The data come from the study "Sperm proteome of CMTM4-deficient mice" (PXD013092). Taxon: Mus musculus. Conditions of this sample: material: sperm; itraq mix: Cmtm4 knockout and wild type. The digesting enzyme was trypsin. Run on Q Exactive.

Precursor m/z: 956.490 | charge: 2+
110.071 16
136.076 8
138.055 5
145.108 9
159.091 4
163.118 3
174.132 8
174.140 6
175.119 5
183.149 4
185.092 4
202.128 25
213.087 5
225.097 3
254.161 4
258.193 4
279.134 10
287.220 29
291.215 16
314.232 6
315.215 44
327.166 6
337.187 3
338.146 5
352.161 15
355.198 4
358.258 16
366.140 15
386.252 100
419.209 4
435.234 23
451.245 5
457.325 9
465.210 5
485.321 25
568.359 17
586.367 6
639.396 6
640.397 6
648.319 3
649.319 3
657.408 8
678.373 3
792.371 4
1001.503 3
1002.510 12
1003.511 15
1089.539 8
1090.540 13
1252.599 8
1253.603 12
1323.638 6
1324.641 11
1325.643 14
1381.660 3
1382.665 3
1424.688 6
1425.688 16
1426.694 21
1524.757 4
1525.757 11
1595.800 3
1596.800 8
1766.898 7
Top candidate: (+42.01)-ADHVQSLAQLENLC(+57.02)K(+144.10) - 90%
Formula: C78[13C]3H134N23[15N]O27S | Calculated monoisotopic mass: 1910.9642 Da | Backbone bonds with an ion: 5 of 14 | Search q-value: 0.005 | From protein: Exportin-7 (Xpo7, Q9EPK7) | Measured neutral mass: 1910.965 Da | Order not fixed by the main ion series: A1-H3, Q5-E11, N12-L13
Identified fragments:
110.071 16 imm(H)
136.076 8 ?
138.055 5 ?
145.108 9 cleaved tag
159.091 4 ?
163.118 3 ?
174.132 8 ?
174.140 6 ?
175.119 5 ?
183.149 4 ?
185.092 4 ?
202.128 25 ?
213.087 5 ?
225.097 3 ?
254.161 4 ?
258.193 4 ?
279.134 10 ?
287.220 29 ?
291.215 16 y1
314.232 6 ?
315.215 44 ?
327.166 6 ?
337.187 3 ?
338.146 5 a3
352.161 15 ?
355.198 4 ?
358.258 16 ?
366.140 15 b3
386.252 100 ?
419.209 4 ?
435.234 23 ?
451.245 5 y2
457.325 9 ?
465.210 5 b4
485.321 25 ?
568.359 17 ?
586.367 6 ?
639.396 6 ?
640.397 6 ?
648.319 3 ?
649.319 3 ?
657.408 8 ?
678.373 3 y4
792.371 4 ?
1001.503 3 ?
1002.510 12 ?
1003.511 15 ?
1089.539 8 ?
1090.540 13 ?
1252.599 8 ?
1253.603 12 ?
1323.638 6 ?
1324.641 11 ?
1325.643 14 ?
1381.660 3 ?
1382.665 3 ?
1424.688 6 ?
1425.688 16 ?
1426.694 21 ?
1524.757 4 ?
1525.757 11 ?
1595.800 3 ?
1596.800 8 ?
1766.898 7 ?